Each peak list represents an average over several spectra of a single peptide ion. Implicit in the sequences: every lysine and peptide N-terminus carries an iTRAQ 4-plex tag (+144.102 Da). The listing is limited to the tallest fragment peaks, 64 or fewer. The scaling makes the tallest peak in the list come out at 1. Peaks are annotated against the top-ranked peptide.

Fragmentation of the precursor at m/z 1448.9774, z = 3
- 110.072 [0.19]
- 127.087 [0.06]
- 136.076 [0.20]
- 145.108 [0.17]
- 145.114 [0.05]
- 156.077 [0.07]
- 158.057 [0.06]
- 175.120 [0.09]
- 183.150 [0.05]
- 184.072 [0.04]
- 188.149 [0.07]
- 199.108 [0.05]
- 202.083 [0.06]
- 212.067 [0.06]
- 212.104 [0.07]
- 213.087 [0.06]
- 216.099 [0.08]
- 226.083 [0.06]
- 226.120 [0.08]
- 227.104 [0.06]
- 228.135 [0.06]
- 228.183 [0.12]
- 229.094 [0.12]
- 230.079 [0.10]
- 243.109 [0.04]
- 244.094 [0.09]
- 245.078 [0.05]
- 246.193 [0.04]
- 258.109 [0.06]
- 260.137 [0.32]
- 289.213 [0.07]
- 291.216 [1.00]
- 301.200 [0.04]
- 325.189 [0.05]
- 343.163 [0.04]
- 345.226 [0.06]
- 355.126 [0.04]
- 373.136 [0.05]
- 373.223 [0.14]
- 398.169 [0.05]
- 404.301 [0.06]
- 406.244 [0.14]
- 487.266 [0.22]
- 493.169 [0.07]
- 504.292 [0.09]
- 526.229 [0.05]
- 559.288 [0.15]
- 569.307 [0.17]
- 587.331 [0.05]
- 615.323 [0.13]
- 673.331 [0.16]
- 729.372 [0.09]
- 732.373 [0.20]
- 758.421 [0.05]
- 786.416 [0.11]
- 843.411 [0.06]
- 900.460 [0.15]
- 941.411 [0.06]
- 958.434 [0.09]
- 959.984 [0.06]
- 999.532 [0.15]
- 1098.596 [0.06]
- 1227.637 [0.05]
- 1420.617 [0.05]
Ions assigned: 291.216 = y1 +K, 406.244 = y2 +D, 569.307 = y3 +Y, 732.373 = y4 +Y, 959.984 = y14^2, 260.137 = b1 +D, 373.223 = b2 +I, 487.266 = b3 +N, 615.323 = b4 +Q, 729.372 = b5 +N, 843.411 = b6 +N, 958.434 = b7 +D, 941.411 = b7-NH3, 345.226 = a2, 587.331 = a4, 184.072 = internal SN-H2O, 199.108 = internal TP, 202.083 = internal SN, 216.099 = internal EN-CO, 226.083 = internal EN-H2O, 228.135 = internal IN, 229.094 = internal NN, 230.079 = internal ND, 243.109 = internal NQ, 244.094 = internal EN, 245.078 = internal DE, 258.109 = internal QE, 355.126 = internal ENE-H2O, 373.136 = internal ENE, 136.076 = imm(Y), 145.108 = tag ion
Candidate peptides:
1. DINQNNDSNNMQENEEYETPIFANRDEMIYYDK - probable, 90%
Elemental formula: C178[13C]6H274N48[15N]2O68S2 | Intensity explained: 61%

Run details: Sample from Plasmodium falciparum. Fragmentation by HCD.